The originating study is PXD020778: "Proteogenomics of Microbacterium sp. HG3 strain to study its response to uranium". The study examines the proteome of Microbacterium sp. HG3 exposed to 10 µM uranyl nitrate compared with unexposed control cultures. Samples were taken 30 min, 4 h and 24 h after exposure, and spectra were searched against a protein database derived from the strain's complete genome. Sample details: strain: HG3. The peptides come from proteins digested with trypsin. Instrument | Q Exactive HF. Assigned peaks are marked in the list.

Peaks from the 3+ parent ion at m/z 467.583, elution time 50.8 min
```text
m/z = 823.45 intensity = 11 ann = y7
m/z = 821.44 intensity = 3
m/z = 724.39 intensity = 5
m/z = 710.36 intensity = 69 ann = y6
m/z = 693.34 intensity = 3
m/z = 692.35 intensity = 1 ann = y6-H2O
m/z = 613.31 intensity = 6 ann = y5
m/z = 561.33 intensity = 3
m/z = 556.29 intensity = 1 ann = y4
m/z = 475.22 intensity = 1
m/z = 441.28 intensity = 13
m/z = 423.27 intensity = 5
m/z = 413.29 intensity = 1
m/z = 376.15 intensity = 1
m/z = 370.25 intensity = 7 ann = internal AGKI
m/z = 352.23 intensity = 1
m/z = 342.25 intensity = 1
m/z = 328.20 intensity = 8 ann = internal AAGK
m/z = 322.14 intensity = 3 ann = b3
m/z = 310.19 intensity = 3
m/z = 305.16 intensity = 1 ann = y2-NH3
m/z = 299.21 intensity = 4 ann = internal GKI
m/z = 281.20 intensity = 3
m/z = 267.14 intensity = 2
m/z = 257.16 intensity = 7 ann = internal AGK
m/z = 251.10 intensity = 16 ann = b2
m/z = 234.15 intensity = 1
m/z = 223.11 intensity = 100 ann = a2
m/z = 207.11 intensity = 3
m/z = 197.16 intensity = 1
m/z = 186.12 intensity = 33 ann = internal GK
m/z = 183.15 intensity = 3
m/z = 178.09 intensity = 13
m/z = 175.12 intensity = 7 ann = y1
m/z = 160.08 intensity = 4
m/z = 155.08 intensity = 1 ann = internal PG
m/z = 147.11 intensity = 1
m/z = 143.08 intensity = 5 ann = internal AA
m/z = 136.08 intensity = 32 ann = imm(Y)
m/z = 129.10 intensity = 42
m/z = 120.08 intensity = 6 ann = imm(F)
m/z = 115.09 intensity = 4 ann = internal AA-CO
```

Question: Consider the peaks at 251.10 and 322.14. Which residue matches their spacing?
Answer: The difference is 71.04, which corresponds to alanine (A), residue mass 71.04.

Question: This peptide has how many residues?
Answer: Length: 13 residues.

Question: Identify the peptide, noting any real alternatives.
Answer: SYAAGKIPGSFFR 0.99

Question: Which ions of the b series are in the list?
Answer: b2 and b3.

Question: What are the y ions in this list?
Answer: y1, y4, y5, y6 and y7.